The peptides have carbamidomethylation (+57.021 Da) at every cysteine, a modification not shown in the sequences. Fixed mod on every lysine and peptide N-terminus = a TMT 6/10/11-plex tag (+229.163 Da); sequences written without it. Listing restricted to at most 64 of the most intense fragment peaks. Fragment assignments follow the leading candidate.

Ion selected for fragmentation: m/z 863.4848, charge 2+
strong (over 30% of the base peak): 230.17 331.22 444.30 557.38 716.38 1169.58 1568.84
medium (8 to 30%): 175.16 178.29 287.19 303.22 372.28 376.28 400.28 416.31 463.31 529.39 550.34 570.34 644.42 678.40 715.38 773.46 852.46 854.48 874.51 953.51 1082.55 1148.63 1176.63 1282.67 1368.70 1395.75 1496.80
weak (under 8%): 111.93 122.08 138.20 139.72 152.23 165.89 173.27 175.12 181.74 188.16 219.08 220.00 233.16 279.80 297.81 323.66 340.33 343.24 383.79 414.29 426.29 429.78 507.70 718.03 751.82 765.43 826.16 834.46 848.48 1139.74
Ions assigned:
* 230.17 = tag ion
* 303.22 = a1
* 331.22 = b1
* 376.28 = y1
* 416.31 = a2
* 426.29 = b2-18
* 444.30 = b2
* 463.31 = y2
* 529.39 = a3
* 550.34 = y3
* 557.38 = b3
* 644.42 = b4
* 678.40 = y4
* 765.43 = y5
* 773.46 = b5
* 852.46 = y6
* 854.48 = prec-18(2+)
* 874.51 = b6
* 953.51 = y7
* 1082.55 = y8
* 1148.63 = a9
* 1169.58 = y9
* 1176.63 = b9
* 1282.67 = y10
* 1395.75 = y11
ID: TLLSETSSQSSK 0.99
Molecular formula: C67[13C]8H130N16[15N]2O27
Calculated monoisotopic mass: 1724.9562 Da
Mass error: -0.7 ppm
Bond coverage: 11 of 11
Protein match: Ubiquitin carboxyl-terminal hydrolase 24 (Usp24, B1AY13)
Position in protein: 1126-1137
Organism: Mus musculus

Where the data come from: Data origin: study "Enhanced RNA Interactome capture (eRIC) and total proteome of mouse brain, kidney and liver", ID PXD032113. Material from Mus musculus was analysed. Protein digestion was performed with trypsin. What were the spectra measured on? Orbitrap Fusion Lumos.